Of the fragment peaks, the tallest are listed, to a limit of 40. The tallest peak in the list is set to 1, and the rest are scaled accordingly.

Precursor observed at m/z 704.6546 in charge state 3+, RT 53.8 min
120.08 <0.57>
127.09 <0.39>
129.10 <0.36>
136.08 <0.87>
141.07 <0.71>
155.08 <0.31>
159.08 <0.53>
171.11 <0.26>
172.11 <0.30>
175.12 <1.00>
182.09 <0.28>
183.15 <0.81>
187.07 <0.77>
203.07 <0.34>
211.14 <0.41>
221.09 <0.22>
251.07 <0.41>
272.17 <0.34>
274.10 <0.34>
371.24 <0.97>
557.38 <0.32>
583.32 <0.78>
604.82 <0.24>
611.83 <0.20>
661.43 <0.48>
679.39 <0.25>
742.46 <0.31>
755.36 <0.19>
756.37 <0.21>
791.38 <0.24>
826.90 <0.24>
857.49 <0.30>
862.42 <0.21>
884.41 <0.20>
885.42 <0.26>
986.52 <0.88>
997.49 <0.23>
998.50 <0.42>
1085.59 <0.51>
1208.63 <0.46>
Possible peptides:
1. ADSDAADEDHVEDNAGVLLR (0.99)
Modified residues: none
Theoretical neutral mass: 2110.9403 Da
Explained intensity: 34%
Bonds covered: 12 of 19
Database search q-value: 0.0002
Protein: Glutathione synthetase (PTSG_00178, F2TVR1)
Residues: 550-569
Measured neutral mass: 2110.942 Da
Stretches of unproven order: A1-D2, D7-D9, N14-A15, G16-L19
Peak labels: 175.12 (y1+); 986.52 (y9+); 187.07 (b2+); 159.08 (a2+); 1085.59 (y10+); 274.10 (b3+); 557.38 (y5+); 742.46 (y7+); 857.49 (y8+); 826.90 (y15++); 791.38 (y14++); 862.42 (y16++); 611.83 (y11++)
Probably co-isolated: QAPILEGDPDPVR, 2+, precursor 703.87. Ions: 371.24 (y3+); 583.32 (y5+); 755.36 (y7+); 884.41 (y8+); 997.49 (y9+)

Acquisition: Peptides were produced with trypsin as the protease.